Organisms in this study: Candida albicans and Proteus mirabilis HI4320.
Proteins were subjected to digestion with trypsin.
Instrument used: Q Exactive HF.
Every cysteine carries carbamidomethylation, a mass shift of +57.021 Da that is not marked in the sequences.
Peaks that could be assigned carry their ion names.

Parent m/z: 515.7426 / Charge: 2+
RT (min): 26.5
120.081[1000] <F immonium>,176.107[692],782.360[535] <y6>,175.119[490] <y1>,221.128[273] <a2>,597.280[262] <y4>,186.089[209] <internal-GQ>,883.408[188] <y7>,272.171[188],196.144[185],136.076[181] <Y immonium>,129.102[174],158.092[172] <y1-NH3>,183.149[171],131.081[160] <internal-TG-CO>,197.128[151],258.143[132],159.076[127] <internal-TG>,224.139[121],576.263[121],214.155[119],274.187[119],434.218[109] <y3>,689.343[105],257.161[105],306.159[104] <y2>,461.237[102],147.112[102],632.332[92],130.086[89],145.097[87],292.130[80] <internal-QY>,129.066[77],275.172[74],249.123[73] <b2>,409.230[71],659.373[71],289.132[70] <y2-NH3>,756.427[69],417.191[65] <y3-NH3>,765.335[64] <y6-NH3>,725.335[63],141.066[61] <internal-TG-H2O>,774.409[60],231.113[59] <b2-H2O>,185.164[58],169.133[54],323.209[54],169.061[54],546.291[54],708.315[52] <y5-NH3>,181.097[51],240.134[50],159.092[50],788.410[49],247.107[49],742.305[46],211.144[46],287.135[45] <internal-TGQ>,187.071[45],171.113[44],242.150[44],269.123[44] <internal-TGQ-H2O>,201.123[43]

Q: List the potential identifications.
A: FTGQYQMR 0.99

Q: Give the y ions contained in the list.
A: y1, y2, y3, y4, y6 and y7.

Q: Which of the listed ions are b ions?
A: b2.

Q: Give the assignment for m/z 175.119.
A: The signal at m/z 175.119 corresponds to y1, namely the last residue (R), charge 1+.